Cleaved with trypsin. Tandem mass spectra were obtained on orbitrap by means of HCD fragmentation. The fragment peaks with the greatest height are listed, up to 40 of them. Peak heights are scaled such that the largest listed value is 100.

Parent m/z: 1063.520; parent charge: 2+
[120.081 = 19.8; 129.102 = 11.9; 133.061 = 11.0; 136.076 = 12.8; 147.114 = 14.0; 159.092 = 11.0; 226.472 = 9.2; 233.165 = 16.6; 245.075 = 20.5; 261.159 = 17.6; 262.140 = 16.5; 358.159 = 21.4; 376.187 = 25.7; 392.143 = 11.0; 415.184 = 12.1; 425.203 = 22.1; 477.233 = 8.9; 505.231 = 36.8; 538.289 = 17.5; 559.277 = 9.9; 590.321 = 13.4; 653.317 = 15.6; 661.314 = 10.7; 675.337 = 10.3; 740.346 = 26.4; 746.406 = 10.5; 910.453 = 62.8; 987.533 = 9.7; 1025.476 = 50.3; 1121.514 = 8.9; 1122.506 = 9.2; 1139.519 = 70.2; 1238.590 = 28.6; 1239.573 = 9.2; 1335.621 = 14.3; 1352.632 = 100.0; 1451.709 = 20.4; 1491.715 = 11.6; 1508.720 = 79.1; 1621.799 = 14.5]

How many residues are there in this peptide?
Number of residues: 19.

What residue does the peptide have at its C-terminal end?
K, that is, lysine.

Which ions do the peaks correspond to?
y12+: 1352.63
y14+: 1508.72
y10+: 1139.52
y8+: 910.45
y9+: 1025.48
b4+: 505.23
y11+: 1238.59
y6+: 740.35
b3+: 376.19
y3+: 425.20
int DEL: 358.16
int DE: 245.08
y13+: 1451.71
immonium F: 120.08
b2+: 261.16
y4+: 538.29
a2+: 233.17
y2+: 262.14
y5+: 653.32
y15+: 1621.80
y12-NH3+: 1335.62
y1+: 147.11
immonium Y: 136.08
int DELG: 415.18
y1-H2O+: 129.10
y14-NH3+: 1491.72
int FDE: 392.14
b6+: 675.34
y10-NH3+: 1122.51
a4+: 477.23
y10-H2O+: 1121.51

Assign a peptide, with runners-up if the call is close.
LFDELGVNVNN(+0.98)GLSDLYDK
ID confidence: confident

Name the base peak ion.
That's y12+ at m/z 1352.632, in other words the last 12 residues (NVNNGLSDLYDK), charge 1+.

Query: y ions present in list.
y1, y2, y3, y4, y5, y6, y8, y9, y10, y11, y12, y13, y14 and y15.